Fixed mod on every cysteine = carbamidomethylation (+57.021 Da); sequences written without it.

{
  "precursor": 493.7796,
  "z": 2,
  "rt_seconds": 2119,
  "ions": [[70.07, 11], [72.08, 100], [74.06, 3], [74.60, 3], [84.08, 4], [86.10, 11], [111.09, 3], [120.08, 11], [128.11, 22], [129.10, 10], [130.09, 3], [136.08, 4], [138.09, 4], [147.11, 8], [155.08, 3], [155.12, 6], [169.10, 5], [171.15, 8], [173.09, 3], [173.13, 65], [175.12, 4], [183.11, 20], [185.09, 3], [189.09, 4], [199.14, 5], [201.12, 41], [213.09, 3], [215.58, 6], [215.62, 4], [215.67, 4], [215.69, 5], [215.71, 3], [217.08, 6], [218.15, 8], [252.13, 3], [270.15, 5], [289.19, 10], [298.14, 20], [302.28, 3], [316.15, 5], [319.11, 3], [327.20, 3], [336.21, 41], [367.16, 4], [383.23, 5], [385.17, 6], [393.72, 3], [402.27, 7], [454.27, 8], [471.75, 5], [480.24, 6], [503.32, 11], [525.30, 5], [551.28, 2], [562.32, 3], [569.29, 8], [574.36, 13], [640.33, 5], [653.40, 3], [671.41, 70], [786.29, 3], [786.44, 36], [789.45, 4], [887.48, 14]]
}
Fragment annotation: y1 = 147.11; y2 = 218.15; y3 = 289.19; y4 = 402.27; y5 = 503.32; y6 = 574.36; y7 = 671.41; y7++ = 336.21; y8 = 786.44; y8++ = 393.72; y9 = 887.48; b2 = 201.12; b3 = 316.15; y1-H2O = 129.10; y1-NH3 = 130.09; y7-H2O = 653.40; y7-H2O++ = 327.20; b2-H2O = 183.11; b3-H2O = 298.14; a2 = 173.13; AT-H2O internal = 155.08; PA internal = 169.10; AT internal = 173.09; DP-CO internal = 185.09; TD-CO internal = 189.09; DP internal = 213.09; TD internal = 217.08; PAT-H2O internal = 252.13; PAT internal = 270.15; PATL internal = 383.23; TDPA internal = 385.17; PATLA internal = 454.27; PATLAA internal = 525.30; Imm-P = 70.07; Imm-V = 72.08; Imm-T = 74.06; Imm-K-NH3 = 84.08; Imm-L/I = 86.10
Match: VTDPATLAAK [0.99]
Formula: C43H75N11O15; Mass error: +0.2 ppm; Bonds covered: 9 of 9; Measured neutral mass: 985.545 Da; Residues the ladder does not order: none

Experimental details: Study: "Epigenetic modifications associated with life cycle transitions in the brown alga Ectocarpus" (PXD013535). Sample species: Ectocarpus siliculosus. The sample: strain: Ec32; material: histones from isolated nuclei; extract: acid-extracted histones, SDS-PAGE gel band, protease digest. Proteins were proteolysed with trypsin. How were the spectra acquired? On Q Exactive HF-X, using HCD.